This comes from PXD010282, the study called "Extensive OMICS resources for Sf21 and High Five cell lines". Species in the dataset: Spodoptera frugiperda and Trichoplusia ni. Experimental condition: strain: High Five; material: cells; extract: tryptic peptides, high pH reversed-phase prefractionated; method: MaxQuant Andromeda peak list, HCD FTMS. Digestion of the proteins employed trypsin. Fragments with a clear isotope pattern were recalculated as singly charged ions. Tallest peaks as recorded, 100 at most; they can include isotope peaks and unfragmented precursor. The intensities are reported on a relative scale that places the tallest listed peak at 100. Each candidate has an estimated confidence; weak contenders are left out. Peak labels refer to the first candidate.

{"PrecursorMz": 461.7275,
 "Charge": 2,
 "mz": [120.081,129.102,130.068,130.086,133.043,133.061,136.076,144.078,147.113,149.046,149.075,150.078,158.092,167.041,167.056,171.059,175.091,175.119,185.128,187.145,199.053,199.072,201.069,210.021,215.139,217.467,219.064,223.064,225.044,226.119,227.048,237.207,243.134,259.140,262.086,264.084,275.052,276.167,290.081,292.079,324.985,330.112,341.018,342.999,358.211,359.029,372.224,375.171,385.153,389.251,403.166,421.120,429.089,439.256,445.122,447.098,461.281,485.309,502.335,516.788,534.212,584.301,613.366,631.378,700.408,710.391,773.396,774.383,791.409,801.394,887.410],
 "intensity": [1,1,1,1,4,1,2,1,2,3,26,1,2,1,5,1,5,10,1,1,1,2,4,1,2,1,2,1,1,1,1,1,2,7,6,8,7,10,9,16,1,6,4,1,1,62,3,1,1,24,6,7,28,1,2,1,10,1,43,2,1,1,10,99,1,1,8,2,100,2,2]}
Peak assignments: 175.119 y1 +R; 276.167 y2 +T; 389.251 y3 +I; 502.335 y4 +I; 631.378 y5 +E; 791.409 y6 +C(cam); 292.079 b2 +MC(cam); 421.120 b3 +E; 158.092 y1-NH3; 259.140 y2-NH3; 372.224 y3-NH3; 485.309 y4-NH3; 613.366 y5-H2O; 773.396 y6-H2O; 774.383 y6-NH3; 264.084 a2; 187.145 IT-CO internal; 215.139 IT internal; 243.134 EI internal; 262.086 C(cam)E-CO internal; 290.081 C(cam)E internal; 385.153 C(cam)EI-H2O internal; 403.166 C(cam)EI internal; 133.043 imm C(cam)
Peptide call: MC(cam)EIITR - 99%
Mods: carbamidomethylation on C2
Elemental formula: C37H67N11O12S2
Calculated mass: 921.4412 Da
Precursor mass error: -0.8 ppm
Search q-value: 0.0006
Organism: Spodoptera frugiperda
Precursor neutral mass: 921.440 Da
Residues whose order the peaks leave open: none